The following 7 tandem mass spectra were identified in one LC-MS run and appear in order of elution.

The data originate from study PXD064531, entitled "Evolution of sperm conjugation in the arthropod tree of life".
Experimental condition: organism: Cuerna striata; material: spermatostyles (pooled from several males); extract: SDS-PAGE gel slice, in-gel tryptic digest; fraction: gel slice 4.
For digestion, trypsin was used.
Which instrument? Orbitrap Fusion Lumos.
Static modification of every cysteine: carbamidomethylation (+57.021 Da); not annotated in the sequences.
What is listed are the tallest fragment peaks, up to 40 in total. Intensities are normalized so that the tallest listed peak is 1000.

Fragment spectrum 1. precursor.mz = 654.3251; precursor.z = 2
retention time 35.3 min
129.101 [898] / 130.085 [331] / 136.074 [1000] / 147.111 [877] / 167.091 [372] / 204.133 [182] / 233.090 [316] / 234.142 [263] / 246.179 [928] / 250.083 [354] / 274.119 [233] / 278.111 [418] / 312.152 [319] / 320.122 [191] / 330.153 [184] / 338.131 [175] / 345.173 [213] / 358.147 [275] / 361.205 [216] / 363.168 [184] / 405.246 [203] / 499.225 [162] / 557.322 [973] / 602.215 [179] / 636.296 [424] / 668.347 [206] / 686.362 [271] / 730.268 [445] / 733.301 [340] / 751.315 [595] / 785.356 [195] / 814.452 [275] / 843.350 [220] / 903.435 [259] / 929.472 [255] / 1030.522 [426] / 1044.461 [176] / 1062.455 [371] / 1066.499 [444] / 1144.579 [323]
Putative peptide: YNTDKEPVDVK
Chance of being right: 0.99
Other possibilities: none
Mods: none; Error: -3.7 ppm; Backbone bonds with an ion: 9 of 10
Peak annotations: Imm-Y at 136.074; y5 at 557.322; y2 at 246.179; y1-H2O at 129.101; y1 at 147.111; b6 at 751.315; y9 at 1030.522; b2 at 278.111; b9 at 1062.455; b6-H2O at 733.301; y1-NH3 at 130.085; y10 at 1144.579; int(PVD) at 312.152; y7 at 814.452; y6 at 686.362; y8 at 929.472; y3 at 361.205; int(TDK) at 345.173; y6-H2O at 668.347; b9-H2O at 1044.461

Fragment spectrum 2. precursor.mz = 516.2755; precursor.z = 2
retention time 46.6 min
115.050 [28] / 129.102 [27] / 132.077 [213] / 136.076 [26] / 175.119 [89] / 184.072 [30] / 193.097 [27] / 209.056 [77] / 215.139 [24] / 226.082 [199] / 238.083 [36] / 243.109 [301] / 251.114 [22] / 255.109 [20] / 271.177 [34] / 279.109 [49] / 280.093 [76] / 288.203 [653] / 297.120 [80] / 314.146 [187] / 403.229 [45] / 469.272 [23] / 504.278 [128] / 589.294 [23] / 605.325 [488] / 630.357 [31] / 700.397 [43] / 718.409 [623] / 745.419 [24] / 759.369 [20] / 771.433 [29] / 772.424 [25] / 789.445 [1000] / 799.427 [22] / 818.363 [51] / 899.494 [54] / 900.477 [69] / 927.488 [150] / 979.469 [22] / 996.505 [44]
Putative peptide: NQALTTDLR
Chance of being right: 0.99
Other possibilities: none
Mods: none; Error: -4.1 ppm; Backbone bonds with an ion: 7 of 8
Peak annotations: y7 at 789.445; y2 at 288.203; y6 at 718.409; y5 at 605.325; b2 at 243.109; b2-NH3 at 226.082; b3 at 314.146; y4 at 504.278; y1 at 175.119; b3-NH3 at 297.120; y8-NH3 at 900.477; y8-H2O at 899.494; y3 at 403.229; y6-H2O at 700.397; y2-NH3 at 271.177; y7-H2O at 771.433; y7-NH3 at 772.424; int(LT) at 215.139

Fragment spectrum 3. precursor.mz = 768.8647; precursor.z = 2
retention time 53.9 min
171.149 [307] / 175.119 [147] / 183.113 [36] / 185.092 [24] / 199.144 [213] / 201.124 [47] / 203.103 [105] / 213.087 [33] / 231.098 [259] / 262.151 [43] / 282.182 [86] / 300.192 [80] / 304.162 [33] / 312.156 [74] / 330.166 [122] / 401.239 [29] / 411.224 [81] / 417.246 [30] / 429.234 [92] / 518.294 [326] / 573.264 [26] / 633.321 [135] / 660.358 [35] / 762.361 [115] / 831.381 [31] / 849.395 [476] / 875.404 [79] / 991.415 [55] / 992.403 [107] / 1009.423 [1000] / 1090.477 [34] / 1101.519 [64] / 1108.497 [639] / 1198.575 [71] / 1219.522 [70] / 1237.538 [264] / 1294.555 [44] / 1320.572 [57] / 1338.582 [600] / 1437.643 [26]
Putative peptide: VVTEVCSEDTLER
Chance of being right: 0.99
Other possibilities: none
Mods: only the fixed ones; Error: +0.7 ppm; Backbone bonds with an ion: 12 of 12
Peak annotations: y8 at 1009.423; y9 at 1108.497; y11 at 1338.582; y7 at 849.395; y4 at 518.294; a2 at 171.149; y10 at 1237.538; int(TE) at 231.098; b2 at 199.144; y1 at 175.119; y5 at 633.321; int(VTE) at 330.166; y6 at 762.361; y8-NH3 at 992.403; int(TE-CO) at 203.103; b4 at 429.234; b3-H2O at 282.182; b4-H2O at 411.224; b3 at 300.192; int(VTE-H2O) at 312.156; y10-H2O at 1219.522; y11-H2O at 1320.572; y8-H2O at 991.415; int(VT) at 201.124; int(VT-H2O) at 183.113; y9-H2O at 1090.477; int(TE-H2O) at 213.087; y2 at 304.162; y7-H2O at 831.381; y3 at 417.246; a4 at 401.239; y12 at 1437.643

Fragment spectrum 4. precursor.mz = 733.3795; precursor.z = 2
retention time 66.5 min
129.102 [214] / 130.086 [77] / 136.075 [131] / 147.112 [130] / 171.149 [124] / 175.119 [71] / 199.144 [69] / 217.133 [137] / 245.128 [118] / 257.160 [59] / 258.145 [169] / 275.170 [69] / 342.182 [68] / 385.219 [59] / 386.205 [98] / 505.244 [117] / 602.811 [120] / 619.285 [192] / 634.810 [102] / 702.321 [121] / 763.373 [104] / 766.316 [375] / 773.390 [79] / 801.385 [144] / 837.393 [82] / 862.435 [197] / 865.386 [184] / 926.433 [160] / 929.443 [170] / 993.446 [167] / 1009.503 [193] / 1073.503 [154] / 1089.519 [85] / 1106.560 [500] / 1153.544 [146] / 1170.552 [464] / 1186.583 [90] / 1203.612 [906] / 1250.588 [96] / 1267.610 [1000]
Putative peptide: VVPPFYNM[Oxidation]VQQK
Chance of being right: 0.99
Other possibilities: none
Mods: oxidation on M8; Error: +0.6 ppm; Backbone bonds with an ion: 7 of 11
Peak annotations: y10 at 1267.610; y10-CH4SO at 1203.612; y9-CH4SO at 1106.560; y9 at 1170.552; int(PPFYNM[Oxidation]) at 766.316; y1-H2O at 129.102; y7-CH4SO at 862.435; y8-CH4SO at 1009.503; int(PPFYN) at 619.285; y2-NH3 at 258.145; y7 at 926.433; y8 at 1073.503; Imm-Y at 136.075; y1 at 147.112; a2 at 171.149; int(PPFY) at 505.244; y6 at 763.373; y3-NH3 at 386.205; y10-NH3 at 1250.588; y1-NH3 at 130.086; b2 at 199.144; y2 at 275.170; int(PPF) at 342.182; y2-H2O at 257.160; y3-H2O at 385.219

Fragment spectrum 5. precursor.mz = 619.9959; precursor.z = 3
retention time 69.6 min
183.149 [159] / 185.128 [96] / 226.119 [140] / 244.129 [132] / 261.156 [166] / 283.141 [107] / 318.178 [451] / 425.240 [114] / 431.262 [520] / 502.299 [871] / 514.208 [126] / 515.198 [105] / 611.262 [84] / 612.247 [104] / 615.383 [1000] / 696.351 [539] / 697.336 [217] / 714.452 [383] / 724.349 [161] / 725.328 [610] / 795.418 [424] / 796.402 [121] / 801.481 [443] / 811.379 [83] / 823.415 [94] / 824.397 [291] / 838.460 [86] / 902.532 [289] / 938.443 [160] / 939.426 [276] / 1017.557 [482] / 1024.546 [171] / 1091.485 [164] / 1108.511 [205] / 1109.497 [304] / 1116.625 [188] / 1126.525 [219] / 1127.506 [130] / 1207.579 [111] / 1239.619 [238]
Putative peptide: QCDKPIVDTSVIALGNK
Chance of being right: 0.99
Other possibilities: none
Mods: only the fixed ones; Error: -0.4 ppm; Backbone bonds with an ion: 10 of 16
Peak annotations: y6 at 615.383; y5 at 502.299; b6-NH3 at 725.328; y4 at 431.262; y10 at 1017.557; y3 at 318.178; y8 at 801.481; y7 at 714.452; b7-NH3 at 824.397; y9 at 902.532; b8-NH3 at 939.426; b10-H2O at 1126.525; y11 at 1116.625; y2 at 261.156; b6-H2O at 724.349; b8-H2O at 938.443; y2-NH3 at 244.129; b10-NH3 at 1127.506; b4-H2O at 514.208; int(PIVD) at 425.240; b4-NH3 at 515.198; b5-NH3 at 612.247; int(IA) at 185.128; b7-H2O at 823.415; b5-H2O at 611.262

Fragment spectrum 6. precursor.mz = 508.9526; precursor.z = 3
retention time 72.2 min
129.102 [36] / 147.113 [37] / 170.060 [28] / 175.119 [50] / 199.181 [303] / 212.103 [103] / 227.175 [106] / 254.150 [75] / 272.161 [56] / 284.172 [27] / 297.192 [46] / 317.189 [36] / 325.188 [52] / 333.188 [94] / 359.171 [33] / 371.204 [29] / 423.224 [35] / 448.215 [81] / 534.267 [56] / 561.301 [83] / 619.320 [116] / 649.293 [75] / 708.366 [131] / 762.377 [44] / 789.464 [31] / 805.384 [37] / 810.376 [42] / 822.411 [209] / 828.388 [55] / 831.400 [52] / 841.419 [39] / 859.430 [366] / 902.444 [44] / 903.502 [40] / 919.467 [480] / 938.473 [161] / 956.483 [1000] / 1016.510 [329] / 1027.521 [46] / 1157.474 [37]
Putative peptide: IILGTAPPLDYSHK
Chance of being right: 0.99
Other possibilities: none
Mods: none; Error: +0.8 ppm; Backbone bonds with an ion: 10 of 13
Peak annotations: y8 at 956.483; y7 at 859.430; a2 at 199.181; y8-H2O at 938.473; b2 at 227.175; y5 at 649.293; int(LGT-H2O) at 254.150; int(LGT) at 272.161; y4 at 534.267; y9 at 1027.521; y6 at 762.377; y7-H2O at 841.419; y1 at 147.113; y1-H2O at 129.102; int(PPLD) at 423.224; y3 at 371.204; y2 at 284.172

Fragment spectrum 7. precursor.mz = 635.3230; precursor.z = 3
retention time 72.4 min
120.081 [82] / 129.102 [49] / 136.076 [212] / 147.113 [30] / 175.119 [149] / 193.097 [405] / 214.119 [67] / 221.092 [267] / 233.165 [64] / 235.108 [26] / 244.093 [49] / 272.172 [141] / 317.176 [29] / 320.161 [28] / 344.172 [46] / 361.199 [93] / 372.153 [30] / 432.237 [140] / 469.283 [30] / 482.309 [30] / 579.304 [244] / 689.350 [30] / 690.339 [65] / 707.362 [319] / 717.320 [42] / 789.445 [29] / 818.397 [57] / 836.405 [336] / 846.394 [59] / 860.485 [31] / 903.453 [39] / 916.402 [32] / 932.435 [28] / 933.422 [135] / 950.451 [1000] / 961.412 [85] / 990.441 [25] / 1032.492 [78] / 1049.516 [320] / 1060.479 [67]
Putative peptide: VNVNLVYGTQVTDNDPR
Chance of being right: 0.90
Other possibilities: none
Mods: none; Error: +1.9 ppm; Backbone bonds with an ion: 4 of 16
Peak annotations: Imm-Y at 136.076; y1 at 175.119; y2 at 272.172; b2 at 214.119; y6 at 717.320
Another precursor seems to contribute: GYVNEQFAWR (2+, m/z 635.30): b2 at 221.092; b3 at 320.161; y2 at 361.199; y3 at 432.237; y4 at 579.304; y5 at 707.362; y6 at 836.405; y7 at 950.451; y8 at 1049.516